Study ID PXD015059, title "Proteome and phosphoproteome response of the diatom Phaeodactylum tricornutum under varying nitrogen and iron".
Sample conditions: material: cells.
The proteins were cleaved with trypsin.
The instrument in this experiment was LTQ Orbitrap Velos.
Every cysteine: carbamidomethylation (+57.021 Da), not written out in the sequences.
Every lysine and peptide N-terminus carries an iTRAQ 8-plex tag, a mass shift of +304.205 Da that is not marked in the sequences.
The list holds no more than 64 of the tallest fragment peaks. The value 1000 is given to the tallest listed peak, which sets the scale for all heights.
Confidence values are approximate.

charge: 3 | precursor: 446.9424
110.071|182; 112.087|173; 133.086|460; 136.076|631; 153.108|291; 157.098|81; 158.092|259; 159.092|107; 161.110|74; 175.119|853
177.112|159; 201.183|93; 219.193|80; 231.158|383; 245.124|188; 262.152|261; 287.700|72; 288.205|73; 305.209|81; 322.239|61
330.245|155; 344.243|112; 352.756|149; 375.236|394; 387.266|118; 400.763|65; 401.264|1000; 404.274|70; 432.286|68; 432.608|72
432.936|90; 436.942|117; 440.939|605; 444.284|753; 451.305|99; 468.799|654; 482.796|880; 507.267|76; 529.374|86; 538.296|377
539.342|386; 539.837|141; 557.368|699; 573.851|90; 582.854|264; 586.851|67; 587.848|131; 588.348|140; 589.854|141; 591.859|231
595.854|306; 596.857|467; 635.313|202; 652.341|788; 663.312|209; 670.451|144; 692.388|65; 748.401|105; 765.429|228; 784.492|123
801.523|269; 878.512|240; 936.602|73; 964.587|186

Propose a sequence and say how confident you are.
1) RLLNYLSR [0.99]

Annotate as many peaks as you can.
Imm-R-NH3: 112.087
Imm-Y: 136.076
y1-NH3: 158.092
y1: 175.119
b1²⁺: 231.158
y2-NH3: 245.124
y2: 262.152
b2²⁺: 287.700
b3²⁺: 344.243
y3: 375.236
b4²⁺: 401.264
p-H2O³⁺: 440.939
b5²⁺: 482.796
y4: 538.296
b6²⁺: 539.342
b2-NH3: 557.368
b7-H2O²⁺: 573.851
b7²⁺: 582.854
y5-NH3: 635.313
y5: 652.341
b3-NH3: 670.451
y6-NH3: 748.401
y6: 765.429
b4-NH3: 784.492
b4: 801.523
y7: 878.512
b5: 964.587

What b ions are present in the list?
b1, b2, b3, b4, b5, b6 and b7.

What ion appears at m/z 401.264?
Identity of m/z 401.264: b4²⁺ - the first 4 residues (RLLN), charge 2+.

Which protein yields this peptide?
30S ribosomal protein S15 (PTTT1_LOCUS47461, A0A8J9SE91), residues 62 to 69.

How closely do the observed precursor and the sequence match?
Calculated m/z 446.9435 implies an error of -2.4 ppm.